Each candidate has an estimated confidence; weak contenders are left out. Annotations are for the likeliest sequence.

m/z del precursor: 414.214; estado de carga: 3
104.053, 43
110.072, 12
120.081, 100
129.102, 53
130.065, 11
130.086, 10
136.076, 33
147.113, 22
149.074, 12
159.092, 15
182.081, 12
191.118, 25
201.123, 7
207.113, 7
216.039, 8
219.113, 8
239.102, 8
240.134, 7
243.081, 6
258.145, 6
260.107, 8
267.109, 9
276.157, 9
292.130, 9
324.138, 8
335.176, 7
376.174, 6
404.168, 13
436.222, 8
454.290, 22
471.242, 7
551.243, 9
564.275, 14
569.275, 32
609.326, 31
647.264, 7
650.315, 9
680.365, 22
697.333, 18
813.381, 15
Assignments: y(1) 147.113; y(4) 436.222; y(5) 551.243; y(6) 650.315; y(7) 813.381; y(8)++ 471.242; y(10)++ 564.275; y(1)-H2O 129.102; y(1)-NH3 130.086; y(2)-NH3 201.123; M immonium 104.053; Y immonium 136.076
Possible peptides:
1. IGEKYVDMSAK - 99%
Mods: none
Chemical formula: C54H89N13O18S
Monoisotopic mass: 1239.6169 Da
Explained intensity: 34%
Measured neutral mass: 1239.620 Da
Order not fixed by the main ion series: G2-E3, M8-A10

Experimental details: The sample analysed here came from Mus musculus. The sample: genotype: wild type; health: healthy. enzyme=trypsin. Mass spectrometer: Q Exactive HF-X. Fragmentation method: HCD.